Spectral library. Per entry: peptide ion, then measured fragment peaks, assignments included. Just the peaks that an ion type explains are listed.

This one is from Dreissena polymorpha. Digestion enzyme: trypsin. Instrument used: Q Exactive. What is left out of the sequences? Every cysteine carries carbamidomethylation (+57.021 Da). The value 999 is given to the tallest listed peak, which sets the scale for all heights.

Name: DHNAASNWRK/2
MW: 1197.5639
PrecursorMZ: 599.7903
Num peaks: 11
84.081 69 K-17 immonium
110.072 291 H immonium
129.102 273 y1-18
225.098 86 a2
253.092 999 b2
367.135 115 b3
542.275 133 y9^2
690.373 103 y5
761.405 246 y6
832.439 280 y7
946.492 430 y8
Confidence: near certain

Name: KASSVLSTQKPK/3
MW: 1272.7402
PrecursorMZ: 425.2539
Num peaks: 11
101.072 114 Q immonium
129.102 999 y1-18
130.087 54 y1-17
147.113 60 y1
183.114 38 b2-17
200.139 130 b2
244.166 131 y2
455.259 52 b5-18
473.272 274 b5
601.372 42 y5
688.396 151 y6
Confidence: near certain

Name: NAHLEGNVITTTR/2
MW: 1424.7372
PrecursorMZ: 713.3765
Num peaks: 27
110.072 960 H immonium
112.087 41 R-17 immonium
158.093 34 a2
175.119 375 y1
209.105 80 int. AH
223.154 200 int. HL-28
251.150 305 int. HL
259.138 46 y2-17
305.135 307 b3-18
306.120 117 b3-17
323.146 685 b3
380.191 36 int. HLE
408.233 39 a4
419.203 42 b4-17
436.229 166 b4
461.232 38 y4-17
478.260 135 y4
591.345 135 y5
611.833 41 y11-18^2
612.325 64 y11-17^2
620.836 403 y11^2
804.455 63 y7
861.481 518 y8
972.503 38 y9-18
990.522 999 y9
1103.607 866 y10
1240.662 67 y11
Confidence: near certain

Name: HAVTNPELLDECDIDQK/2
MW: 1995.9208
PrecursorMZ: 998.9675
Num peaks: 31
147.112 50 y1
181.108 346 a2
209.103 999 b2
257.160 68 y2-18
258.144 322 y2-17
275.171 223 y2
290.160 488 b3-18
308.170 357 b3
390.197 209 y3
391.207 206 b4-18
409.216 61 b4
503.282 69 y4
505.252 253 b5-18
506.242 57 b5-17
520.135 40 int. DECD
523.265 283 b5
618.307 42 y5
749.361 47 b7
862.441 117 b8
907.376 165 y7
975.516 69 b9
1022.407 232 y8
1135.491 77 y9
1219.592 59 b11
1248.558 65 y10
1474.675 546 y12
1494.656 151 b13
1588.711 78 y13
1689.756 194 y14
1722.742 138 b15
1788.814 137 y15
Confidence: near certain